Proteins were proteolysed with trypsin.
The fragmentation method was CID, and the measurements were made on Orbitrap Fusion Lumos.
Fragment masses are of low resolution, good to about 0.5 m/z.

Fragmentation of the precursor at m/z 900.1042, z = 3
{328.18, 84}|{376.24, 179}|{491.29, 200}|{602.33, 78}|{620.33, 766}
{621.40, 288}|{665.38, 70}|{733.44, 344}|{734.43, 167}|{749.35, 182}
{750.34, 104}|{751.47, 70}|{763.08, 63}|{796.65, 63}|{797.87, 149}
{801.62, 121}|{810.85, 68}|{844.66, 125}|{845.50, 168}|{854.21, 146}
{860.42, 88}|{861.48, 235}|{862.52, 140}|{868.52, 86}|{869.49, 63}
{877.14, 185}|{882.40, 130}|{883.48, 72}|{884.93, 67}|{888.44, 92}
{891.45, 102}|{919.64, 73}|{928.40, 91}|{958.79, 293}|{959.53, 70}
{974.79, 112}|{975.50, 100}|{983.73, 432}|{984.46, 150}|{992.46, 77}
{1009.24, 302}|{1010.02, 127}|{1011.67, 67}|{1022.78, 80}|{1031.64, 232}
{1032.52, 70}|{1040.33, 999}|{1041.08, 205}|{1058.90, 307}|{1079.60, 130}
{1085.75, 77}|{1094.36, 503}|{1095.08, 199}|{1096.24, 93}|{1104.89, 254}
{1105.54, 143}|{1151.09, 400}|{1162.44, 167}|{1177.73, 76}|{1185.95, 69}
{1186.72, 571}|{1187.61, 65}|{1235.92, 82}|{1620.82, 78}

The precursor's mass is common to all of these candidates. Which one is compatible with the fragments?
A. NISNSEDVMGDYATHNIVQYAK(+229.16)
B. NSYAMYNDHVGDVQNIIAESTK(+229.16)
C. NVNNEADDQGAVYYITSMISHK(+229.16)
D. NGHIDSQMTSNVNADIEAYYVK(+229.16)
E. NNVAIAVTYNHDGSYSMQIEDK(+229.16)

E, i.e. NNVAIAVTYNHDGSYSMQIEDK(+229.16). b and y ion matches: 3 for A, 11 for B, 6 for C, 6 for D and 24 for E.

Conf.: confident, 99%
Fragment annotation: 328.18 is b(3), 376.24 is y(1), 491.29 is y(2), 602.33 is y(3)-18, 620.33 is y(3), 621.40 is y(3) 13C, 733.44 is y(4), 734.43 is y(4) 13C, 854.21 is b(16)(2+), 861.48 is y(5), 862.52 is y(5) 13C, 877.14 is y(13)(2+), 919.64 is b(17)(2+), 928.40 is b(9)-18, 958.79 is y(14)(2+), 975.50 is y(6)-17, 983.73 is b(18)(2+), 992.46 is y(6), 1009.24 is y(15)(2+), 1040.33 is b(19)(2+), 1058.90 is y(16)(2+), 1079.60 is y(7), 1094.36 is y(17)(2+), 1104.89 is b(20)(2+), 1162.44 is b(21)(2+), 1185.95 is y(19)(2+), 1235.92 is y(20)(2+), 1620.82 is y(12)-18